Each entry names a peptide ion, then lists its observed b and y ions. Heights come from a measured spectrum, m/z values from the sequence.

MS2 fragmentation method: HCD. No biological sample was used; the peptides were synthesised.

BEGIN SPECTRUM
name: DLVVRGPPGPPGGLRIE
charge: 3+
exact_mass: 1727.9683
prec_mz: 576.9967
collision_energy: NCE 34
m/z (Th),norm. int.,Annotation
148.060,5,y1
229.118,22,b2
261.145,2,y2
320.692,1,b6 2+
328.187,5,b3
369.219,2,b7 2+
371.216,15,y7 2+
417.246,1,y3
417.745,1,b8 2+
419.743,35,y8 2+
427.255,1,b4
446.256,2,b9 2+
494.782,1,b10 2+
496.780,1,y10 2+
530.330,1,y4
545.306,4,y11 2+
573.817,2,y12 2+
583.356,6,b5
587.351,3,y5
640.378,11,b6
644.373,14,y6
651.867,10,y13 2+
701.402,49,y14 2+
734.923,1,b15 2+
737.430,2,b7
741.425,100,y7
750.936,63,y15 2+
834.483,1,b8
838.478,7,y8
891.505,66,b9
895.500,7,y9
988.557,1,b10
992.552,6,y10
1089.605,1,y11
1146.627,2,y12
END SPECTRUM

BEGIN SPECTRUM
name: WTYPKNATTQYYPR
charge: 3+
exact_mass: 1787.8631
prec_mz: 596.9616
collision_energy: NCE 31
m/z (Th),norm. int.,Annotation
175.119,9,y1
272.172,34,y2
288.134,26,b2
299.653,2,y4 2+
435.235,38,y3
451.198,1,b3
464.730,2,y7 2+
598.298,100,y4
621.317,15,y10 2+
669.844,75,y11 2+
726.357,57,y5
751.375,34,y12 2+
801.899,13,y13 2+
827.405,49,y6
861.425,2,b7
928.452,24,y7
962.473,2,b8
999.489,15,y8
1063.521,2,b9
1113.532,33,y9
1241.627,3,y10
1338.680,3,y11
END SPECTRUM

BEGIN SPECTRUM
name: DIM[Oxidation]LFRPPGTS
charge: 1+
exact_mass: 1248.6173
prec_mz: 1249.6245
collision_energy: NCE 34
m/z (Th),norm. int.,Annotation
229.118,4,b2
361.172,6,y4
376.154,12,b3
458.225,100,y5
489.238,4,b4
614.326,6,y6
761.394,4,y7
792.407,21,b6
874.478,7,y8
1134.598,10,y10
1144.582,2,b10
END SPECTRUM

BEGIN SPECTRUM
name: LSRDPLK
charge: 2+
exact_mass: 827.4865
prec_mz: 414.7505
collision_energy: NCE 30
m/z (Th),norm. int.,Annotation
147.113,50,y1
201.123,3,b2
236.629,6,b4 2+
260.197,13,y2
285.156,6,b5 2+
357.250,58,y3
472.251,100,b4
569.304,15,b5
628.378,3,y5
682.388,39,b6
715.410,10,y6
END SPECTRUM

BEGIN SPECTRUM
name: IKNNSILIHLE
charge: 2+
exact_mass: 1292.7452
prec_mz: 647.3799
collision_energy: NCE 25
m/z (Th),norm. int.,Annotation
148.060,7,y1
242.186,40,b2
261.145,21,y2
356.229,11,b3
398.203,59,y3
470.272,7,b4
511.287,24,y4
517.311,64,b9 2+
557.304,6,b5
573.853,32,b10 2+
590.838,61,y10 2+
624.372,29,y5
670.388,15,b6
737.456,11,y6
783.472,15,b7
824.488,16,y7
896.556,35,b8
938.531,15,y8
1033.615,13,b9
1052.573,100,y9
END SPECTRUM